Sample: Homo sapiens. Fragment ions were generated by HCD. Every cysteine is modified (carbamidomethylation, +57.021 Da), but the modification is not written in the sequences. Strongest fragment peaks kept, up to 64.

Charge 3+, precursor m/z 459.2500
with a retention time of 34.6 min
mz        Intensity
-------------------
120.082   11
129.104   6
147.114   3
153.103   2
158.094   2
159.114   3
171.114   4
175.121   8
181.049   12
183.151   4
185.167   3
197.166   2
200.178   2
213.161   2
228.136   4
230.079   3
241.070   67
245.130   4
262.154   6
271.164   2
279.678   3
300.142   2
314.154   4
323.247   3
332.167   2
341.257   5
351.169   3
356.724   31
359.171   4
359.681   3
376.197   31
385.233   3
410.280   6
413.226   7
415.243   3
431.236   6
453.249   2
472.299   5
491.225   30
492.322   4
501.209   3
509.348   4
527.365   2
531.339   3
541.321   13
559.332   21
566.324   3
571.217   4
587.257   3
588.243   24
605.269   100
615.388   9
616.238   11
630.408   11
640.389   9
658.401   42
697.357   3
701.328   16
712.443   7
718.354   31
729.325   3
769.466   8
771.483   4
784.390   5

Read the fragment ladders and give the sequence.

With m/z 459.2500 and charge 3+, the precursor has a neutral mass of 1374.728 Da.

y-ion ladder, read starting at the C-terminus, from H2O plus a proton (19.018):
y1 175.121: +156.103 = R
y2 262.154: +87.033 = S
y3 376.197: +114.043 = N
y4 491.225: +115.028 = D
y5 605.269: +114.044 = N
y6 718.354: +113.085 = L/I
How far from the last y ion to MH+? 657.38 = a stretch of undetermined residues

b fragments, read from the N-terminus, starting with one proton (1.007):
b? 341.257: +340.250 = a stretch of undetermined residues
b? 472.299: +131.042 = M
b? 559.332: +87.033 = S
b? 658.401: +99.069 = V
b? 771.483: +113.082 = L/I

Together the steps give [340.250]MSVLNDNSR, with each open stretch written as its mass. I and L are not distinguished.

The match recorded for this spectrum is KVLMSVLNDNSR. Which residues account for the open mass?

340.250 Da is KVL, whose residues add up to 340.247.
Peptide mass: 1374.729 Da (calculated).

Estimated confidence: high
Fragment ions: 605.27 [y5]; 658.40 [b6]; 376.20 [y3]; 718.35 [y6]; 491.23 [y4]; 588.24 [y5-NH3]; 559.33 [b5]; 701.33 [y6-NH3]; 541.32 [b5-H2O]; 630.41 [a6]; 640.39 [b6-H2O]; 175.12 [y1]; 262.15 [y2]; 431.24 [internal VLMS]; 472.30 [b4]; 341.26 [b3]; 359.17 [y3-NH3]; 228.14 [internal LN]; 771.48 [b7]; 314.15 [internal LMS-H2O]; 245.13 [y2-NH3]; 359.68 [y6++]; 230.08 [internal ND]; 587.26 [y5-H2O]; 185.17 [internal VL-CO]; 323.25 [b3-H2O]; 531.34 [a5]; 351.17 [y6-NH3++]; 271.16 [b5-H2O++]; 200.18 [a2]; 332.17 [internal LMS]; 453.25 [precursor-H2O+++]; 213.16 [internal VL]; 158.09 [y1-NH3]